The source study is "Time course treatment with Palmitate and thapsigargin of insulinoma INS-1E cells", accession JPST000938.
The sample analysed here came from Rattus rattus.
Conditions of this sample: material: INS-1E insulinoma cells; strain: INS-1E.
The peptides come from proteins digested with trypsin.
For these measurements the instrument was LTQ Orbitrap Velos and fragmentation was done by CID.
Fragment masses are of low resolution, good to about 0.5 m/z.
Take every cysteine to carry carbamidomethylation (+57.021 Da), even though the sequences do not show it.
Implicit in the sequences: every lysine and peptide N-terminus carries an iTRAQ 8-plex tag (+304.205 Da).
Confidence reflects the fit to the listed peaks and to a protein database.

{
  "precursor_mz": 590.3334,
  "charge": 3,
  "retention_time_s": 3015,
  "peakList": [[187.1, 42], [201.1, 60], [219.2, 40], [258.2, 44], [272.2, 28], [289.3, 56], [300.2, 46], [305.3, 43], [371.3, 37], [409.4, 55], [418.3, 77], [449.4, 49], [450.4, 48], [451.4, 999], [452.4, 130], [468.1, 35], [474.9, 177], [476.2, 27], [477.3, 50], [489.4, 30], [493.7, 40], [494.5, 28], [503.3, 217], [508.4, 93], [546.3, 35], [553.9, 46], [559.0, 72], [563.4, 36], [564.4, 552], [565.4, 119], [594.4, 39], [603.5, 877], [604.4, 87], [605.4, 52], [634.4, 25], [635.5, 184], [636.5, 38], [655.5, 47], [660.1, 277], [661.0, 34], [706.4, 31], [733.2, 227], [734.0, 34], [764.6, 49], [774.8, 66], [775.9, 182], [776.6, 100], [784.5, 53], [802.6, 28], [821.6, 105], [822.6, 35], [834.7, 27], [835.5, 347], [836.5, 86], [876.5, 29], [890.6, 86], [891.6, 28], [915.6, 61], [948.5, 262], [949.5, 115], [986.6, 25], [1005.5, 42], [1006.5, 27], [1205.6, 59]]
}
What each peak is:
451.4	y1 +K
564.4	y2 +L
635.5	y3 +A
764.6	y4 +E
821.6	y5 +G
468.1	y6²⁺ +I
706.4	b4
835.5	b5 +E
418.3	b5²⁺
948.5	b6 +I
474.9	b6²⁺
1005.5	b7 +G
503.3	b7²⁺
1205.6	b9 +EA
603.5	b9²⁺
660.1	b10²⁺ +L
452.4	y1 iso1
565.4	y2 iso1
636.5	y3 iso1
822.6	y5 iso1
836.5	b5 iso1
949.5	b6 iso1
1006.5	b7 iso1
Hits: {"GNETEIGEALK": 0.99}
Calculated monoisotopic mass: 1767.9828 Da; Mass error: -2.5 ppm; Bonds covered: 7 of 10; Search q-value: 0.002; Termini: one end was not made by the enzyme; Stretches of unproven order: G1-T4